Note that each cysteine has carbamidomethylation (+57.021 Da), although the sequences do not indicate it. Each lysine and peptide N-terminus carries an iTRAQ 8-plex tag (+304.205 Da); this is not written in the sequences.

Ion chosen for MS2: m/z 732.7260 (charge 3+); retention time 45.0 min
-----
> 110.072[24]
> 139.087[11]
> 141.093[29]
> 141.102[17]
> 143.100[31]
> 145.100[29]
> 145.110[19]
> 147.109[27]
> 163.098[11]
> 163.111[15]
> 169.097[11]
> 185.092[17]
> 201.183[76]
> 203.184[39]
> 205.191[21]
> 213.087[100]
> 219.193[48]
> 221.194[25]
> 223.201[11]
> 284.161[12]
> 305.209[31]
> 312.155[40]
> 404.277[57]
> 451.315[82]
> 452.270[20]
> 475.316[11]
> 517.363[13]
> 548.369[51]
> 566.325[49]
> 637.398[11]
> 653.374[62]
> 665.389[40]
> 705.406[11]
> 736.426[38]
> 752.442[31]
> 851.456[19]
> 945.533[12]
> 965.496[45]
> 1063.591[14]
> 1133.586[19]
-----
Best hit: FNVAN(+0.98)GGPAPDVVSDK (99%)
PTMs: deamidation on N5
Chemical formula: C83[13C]14H154N24[15N]2O31
Precursor error: -5.6 ppm
Bond coverage: 9 of 15
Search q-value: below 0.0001
Source protein: Phosphoglucomutase-like protein 5 (PGM5, Q15124)
Protein positions: 136-151
Neutral mass: 2195.156 Da
Stretches of unproven order: F1-N2, P8-A9, P10-V12, S14-D15
Explained peaks:
* 451.32 = y1
* 653.37 = y3
* 752.44 = y4
* 1063.59 = y7
* 566.33 = b2
* 665.39 = b3
* 736.43 = b4
* 851.46 = b5
* 965.50 = b7
* 1133.59 = b9
* 637.40 = a3
* 312.16 = PDV internal
* 305.21 = intact tag

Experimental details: The material is from Homo sapiens. Tissue ground in liquid nitrogen, extracted in SDS/DTT/Tris buffer at 95 °C with sonication, tryptic digestion, iTRAQ labelling, LC-MS/MS on a Q Exactive. Enzymatic digestion was performed using trypsin. Measured on Q Exactive.